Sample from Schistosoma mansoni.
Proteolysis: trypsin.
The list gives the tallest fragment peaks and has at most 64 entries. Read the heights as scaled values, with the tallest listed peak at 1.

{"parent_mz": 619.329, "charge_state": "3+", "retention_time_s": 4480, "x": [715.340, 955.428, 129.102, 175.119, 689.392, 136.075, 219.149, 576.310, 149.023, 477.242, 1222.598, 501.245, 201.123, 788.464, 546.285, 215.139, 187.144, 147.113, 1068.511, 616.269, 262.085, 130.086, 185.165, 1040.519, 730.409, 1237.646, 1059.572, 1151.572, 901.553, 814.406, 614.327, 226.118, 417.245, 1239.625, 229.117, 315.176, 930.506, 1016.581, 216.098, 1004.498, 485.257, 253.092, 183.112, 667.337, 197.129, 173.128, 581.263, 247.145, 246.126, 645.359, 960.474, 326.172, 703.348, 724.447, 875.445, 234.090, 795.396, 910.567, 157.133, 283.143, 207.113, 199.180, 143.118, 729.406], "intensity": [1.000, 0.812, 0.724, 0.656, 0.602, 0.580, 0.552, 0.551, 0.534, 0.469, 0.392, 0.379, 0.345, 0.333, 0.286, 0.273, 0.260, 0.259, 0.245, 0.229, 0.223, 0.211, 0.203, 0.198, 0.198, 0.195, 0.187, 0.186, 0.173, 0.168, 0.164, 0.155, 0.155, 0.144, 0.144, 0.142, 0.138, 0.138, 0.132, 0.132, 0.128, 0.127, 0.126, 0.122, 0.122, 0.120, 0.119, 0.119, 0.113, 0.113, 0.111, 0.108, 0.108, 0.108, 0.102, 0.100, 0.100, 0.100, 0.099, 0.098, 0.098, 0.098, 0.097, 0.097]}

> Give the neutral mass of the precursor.
It is 1854.965 Da, since (m/z − 1.00728) × 3 gives that value.

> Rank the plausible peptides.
{"MDKSQIHDIVLVGGSTR": "99%"}

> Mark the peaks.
[(955.428, "b8"), (175.119, "y1"), (689.392, "y7"), (576.310, "y6"), (477.242, "y5"), (788.464, "y8"), (1068.511, "b9"), (1040.519, "a9"), (901.553, "y9"), (1016.581, "y10"), (703.348, "b6")]

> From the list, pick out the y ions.
y1, y5, y6, y7, y8, y9 and y10.

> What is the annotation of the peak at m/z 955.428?
The signal at m/z 955.428 corresponds to b8, namely the first 8 residues (MDKSQIHD), charge 1+.

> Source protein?
Heat shock 70 kDa protein homolog (P08418), residues 324 to 340; it is shared, with other genes numbering 3.

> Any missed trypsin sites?
1, located after K3.